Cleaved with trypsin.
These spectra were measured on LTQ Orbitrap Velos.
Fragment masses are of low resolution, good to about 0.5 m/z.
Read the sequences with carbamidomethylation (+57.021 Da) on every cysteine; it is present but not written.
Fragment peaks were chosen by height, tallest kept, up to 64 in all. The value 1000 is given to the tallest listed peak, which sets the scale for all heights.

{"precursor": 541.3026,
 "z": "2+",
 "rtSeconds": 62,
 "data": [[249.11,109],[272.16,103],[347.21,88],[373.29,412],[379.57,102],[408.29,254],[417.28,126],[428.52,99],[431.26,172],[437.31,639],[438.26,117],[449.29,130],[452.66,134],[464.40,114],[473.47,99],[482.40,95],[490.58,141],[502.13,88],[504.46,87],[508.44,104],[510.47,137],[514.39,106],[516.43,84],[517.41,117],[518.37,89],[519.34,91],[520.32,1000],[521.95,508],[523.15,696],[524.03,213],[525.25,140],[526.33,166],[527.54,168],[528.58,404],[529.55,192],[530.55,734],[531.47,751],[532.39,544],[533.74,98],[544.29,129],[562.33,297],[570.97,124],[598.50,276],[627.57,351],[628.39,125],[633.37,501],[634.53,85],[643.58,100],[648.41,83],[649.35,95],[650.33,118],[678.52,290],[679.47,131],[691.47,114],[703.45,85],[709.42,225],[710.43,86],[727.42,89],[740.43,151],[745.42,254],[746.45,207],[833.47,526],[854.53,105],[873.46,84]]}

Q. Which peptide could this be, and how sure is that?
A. FTSLIFTPR (confidence 0.99)

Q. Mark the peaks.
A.
249.11	b2
272.16	y2
373.29	y3
417.28	y7 2+
431.26	b4-H2O
449.29	b4
520.32	y4
544.29	b5-H2O
562.33	b5
633.37	y5
634.53	y5 M+1
709.42	b6
710.43	b6 M+1
746.45	y6
833.47	y7

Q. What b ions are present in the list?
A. b2, b4, b5 and b6.

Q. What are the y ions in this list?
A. y2, y3, y4, y5, y6 and y7.